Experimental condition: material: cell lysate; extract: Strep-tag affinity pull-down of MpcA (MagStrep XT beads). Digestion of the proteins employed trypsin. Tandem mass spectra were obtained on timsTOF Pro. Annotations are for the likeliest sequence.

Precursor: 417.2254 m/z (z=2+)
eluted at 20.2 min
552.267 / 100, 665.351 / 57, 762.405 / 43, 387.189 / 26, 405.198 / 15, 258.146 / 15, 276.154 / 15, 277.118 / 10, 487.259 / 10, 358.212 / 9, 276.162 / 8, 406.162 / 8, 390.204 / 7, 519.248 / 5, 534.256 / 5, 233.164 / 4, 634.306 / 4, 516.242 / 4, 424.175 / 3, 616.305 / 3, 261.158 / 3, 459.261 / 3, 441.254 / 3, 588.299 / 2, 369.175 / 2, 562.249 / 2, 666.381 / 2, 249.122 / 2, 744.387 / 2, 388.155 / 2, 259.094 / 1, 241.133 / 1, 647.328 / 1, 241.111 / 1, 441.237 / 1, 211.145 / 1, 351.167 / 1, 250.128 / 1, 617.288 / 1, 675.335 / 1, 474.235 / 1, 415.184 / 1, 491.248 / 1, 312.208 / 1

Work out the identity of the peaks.
276.154 -> y2, 405.198 -> y3, 552.267 -> y4, 665.351 -> y5, 762.405 -> y6, 258.146 -> y2-H2O, 387.189 -> y3-H2O, 534.256 -> y4-H2O, 744.387 -> y6-H2O, 211.145 -> int PI, 233.164 -> int IF-CO, 249.122 -> int FE-CO, 259.094 -> int EE, 261.158 -> int IF, 277.118 -> int FE, 358.212 -> int PIF, 390.204 -> int IFE, 406.162 -> int FEE, 487.259 -> int PIFE, 519.248 -> int IFEE

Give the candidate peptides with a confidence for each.
1) APIFEEK	99%

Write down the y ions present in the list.
y2, y3, y4, y5 and y6.

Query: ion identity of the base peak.
For m/z 552.267, the assignment is y4: the last 4 residues (FEEK), charge 1+.

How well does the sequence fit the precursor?
With a calculated m/z of 417.2238, the error comes to +3.8 ppm.